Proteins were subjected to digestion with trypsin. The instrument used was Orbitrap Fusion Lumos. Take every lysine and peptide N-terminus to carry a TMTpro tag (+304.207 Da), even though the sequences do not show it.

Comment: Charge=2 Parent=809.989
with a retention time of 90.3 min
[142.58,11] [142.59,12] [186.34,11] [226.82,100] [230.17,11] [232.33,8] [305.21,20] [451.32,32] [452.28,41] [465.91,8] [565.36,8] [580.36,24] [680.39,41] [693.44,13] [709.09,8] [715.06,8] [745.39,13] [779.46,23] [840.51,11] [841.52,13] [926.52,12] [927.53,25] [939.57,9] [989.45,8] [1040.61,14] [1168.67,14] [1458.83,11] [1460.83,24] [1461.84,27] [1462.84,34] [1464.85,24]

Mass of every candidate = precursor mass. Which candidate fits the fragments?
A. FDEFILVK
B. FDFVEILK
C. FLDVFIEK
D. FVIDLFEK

Result: C, FLDVFIEK. Matched b and y fragment ions: 3 for A, 3 for B, 11 for C and 6 for D.

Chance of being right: 99%
Identified fragments:
305.21: tag ion
451.32: y(1)
452.28: b(1)
565.36: b(2)
580.36: y(2)
680.39: b(3)
693.44: y(3)
779.46: b(4)
840.51: y(4)
926.52: b(5)
939.57: y(5)
1168.67: b(7)